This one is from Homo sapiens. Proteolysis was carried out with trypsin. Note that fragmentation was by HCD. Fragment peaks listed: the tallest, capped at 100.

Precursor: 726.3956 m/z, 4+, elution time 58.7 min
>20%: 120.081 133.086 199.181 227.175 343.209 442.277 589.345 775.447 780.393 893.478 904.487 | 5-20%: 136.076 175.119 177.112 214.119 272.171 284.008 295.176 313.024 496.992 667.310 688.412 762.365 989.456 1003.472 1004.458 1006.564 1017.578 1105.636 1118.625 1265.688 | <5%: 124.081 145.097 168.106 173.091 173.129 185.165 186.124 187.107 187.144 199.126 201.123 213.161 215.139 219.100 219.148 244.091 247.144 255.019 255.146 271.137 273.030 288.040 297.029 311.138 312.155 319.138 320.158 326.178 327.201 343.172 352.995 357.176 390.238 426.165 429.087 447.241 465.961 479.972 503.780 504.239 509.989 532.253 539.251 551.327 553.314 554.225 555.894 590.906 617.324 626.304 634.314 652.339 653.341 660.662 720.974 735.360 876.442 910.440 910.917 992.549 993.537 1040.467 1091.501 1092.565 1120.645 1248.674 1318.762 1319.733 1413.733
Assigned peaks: y1 +R 175.119 | y2 +P 272.171 | y3 +A 343.209 | y4 +V 442.277 | y5 +F 589.345 | y5²⁺ 295.176 | y6 +V 688.412 | y7 +S 775.447 | y8 +E 904.487 | y9 +L 1017.578 | y10 +T 1118.625 | y11 +F 1265.688 | b2 +II 227.175 | b3 +Y 390.238 | b5 +FD 652.339 | b6 +Q 780.393 | b7 +I 893.478 | b8 +L 1006.564 | b9 +V 1105.636 | y2-NH3 255.146 | y3-NH3 326.178 | y11-NH3 1248.674 | b7-NH3 876.442 | a2 199.181 | int LV-CO 185.165 | int VN-CO 186.124 | int SV 187.107 | int TL-CO 187.144 | int LV 213.161 | int VN 214.119 | int TL 215.139 | int VF-CO 219.148 | int DQ 244.091 | int VF 247.144 | int YF 311.138 | int GNF 319.138 | int LVN 327.201 | int DQI 357.176 | int YFD 426.165 | int IYFD 539.251 | int YFDQ 554.225 | F immonium 120.081 | Y immonium 136.076 | b5 iso1 653.341
Shortlist:
- IIYFDQILVNVGNFFTLESVFVAPR via the M+1 peak: 90%
Modifications: none | Chemical formula: C140H209N31O36 | Calculated mass: 2900.5477 Da | Share of listed intensity explained: 71% | Cleavages seen: 18 of 24 | From protein: Cerebellin-4 (CBLN4, Q9NTU7) | Taxon: Homo sapiens | Neutral mass: 2901.553 Da (M+1 peak) | Residues the ladder does not order: F4-D5, N10-F14